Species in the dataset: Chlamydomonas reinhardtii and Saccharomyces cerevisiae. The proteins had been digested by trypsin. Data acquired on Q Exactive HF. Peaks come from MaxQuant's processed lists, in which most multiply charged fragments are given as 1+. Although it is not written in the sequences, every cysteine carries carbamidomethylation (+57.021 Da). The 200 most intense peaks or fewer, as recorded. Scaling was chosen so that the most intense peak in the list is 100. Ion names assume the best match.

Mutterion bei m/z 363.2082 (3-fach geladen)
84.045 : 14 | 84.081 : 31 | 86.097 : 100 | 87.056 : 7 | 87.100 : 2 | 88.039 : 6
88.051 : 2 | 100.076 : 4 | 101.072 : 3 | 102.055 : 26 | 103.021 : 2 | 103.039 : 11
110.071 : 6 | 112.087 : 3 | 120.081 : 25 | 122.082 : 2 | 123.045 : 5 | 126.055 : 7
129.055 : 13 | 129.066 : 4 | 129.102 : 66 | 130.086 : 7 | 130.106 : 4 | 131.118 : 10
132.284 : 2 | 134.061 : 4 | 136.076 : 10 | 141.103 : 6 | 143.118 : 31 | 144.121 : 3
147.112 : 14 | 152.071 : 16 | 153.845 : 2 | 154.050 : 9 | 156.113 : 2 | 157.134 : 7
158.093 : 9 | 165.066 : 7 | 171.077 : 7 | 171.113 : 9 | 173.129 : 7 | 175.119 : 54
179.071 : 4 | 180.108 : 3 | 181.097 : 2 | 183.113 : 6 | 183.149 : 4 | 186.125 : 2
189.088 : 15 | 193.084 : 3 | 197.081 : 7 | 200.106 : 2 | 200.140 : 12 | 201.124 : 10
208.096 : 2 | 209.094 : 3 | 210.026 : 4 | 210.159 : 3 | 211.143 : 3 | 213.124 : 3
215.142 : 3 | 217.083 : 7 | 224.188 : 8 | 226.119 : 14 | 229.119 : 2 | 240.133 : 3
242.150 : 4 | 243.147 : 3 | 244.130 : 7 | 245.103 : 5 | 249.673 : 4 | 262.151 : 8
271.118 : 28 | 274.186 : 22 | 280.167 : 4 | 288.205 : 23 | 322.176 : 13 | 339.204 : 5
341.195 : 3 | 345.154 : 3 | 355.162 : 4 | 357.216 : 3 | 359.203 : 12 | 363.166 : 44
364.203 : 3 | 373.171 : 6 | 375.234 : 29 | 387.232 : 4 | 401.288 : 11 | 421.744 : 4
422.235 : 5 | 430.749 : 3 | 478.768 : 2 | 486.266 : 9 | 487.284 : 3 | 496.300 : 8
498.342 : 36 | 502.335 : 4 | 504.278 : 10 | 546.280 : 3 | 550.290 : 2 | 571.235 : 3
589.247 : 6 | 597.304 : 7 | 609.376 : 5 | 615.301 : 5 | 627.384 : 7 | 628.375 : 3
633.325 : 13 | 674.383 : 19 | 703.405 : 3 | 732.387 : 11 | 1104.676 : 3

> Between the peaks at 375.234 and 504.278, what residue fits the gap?
A difference of 129.044 is observed; it matches glutamate (E), residue mass 129.043.

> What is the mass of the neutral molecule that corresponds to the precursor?
Mass (neutral) 1086.603 Da, computed as (m/z − 1.00728) × 3.

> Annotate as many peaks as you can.
y1 +R at 175.119, y2 +V at 274.186, y3 +T at 375.234, y4 +E at 504.278, y5 +E at 633.325, y6 +V at 732.387, y7 2+ +K at 430.749, y8 2+ +I at 487.284, y1-NH3 at 158.093, y4-H2O at 486.266, y4-NH3 2+ at 244.130, y5-H2O at 615.301, y7-H2O 2+ at 421.744, y7-NH3 2+ at 422.235, y8-NH3 2+ at 478.768, b3-NH3 at 339.204, a1 at 87.056, a2 at 200.140, imm(E-H2O) at 84.045, imm(K-NH3) at 84.081, imm(L/I) at 86.097, imm(E) at 102.055, imm(R-NH3) at 112.087, imm(L/I) M+1 at 87.100

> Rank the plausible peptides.
NIKVEETVR (confidence 99%)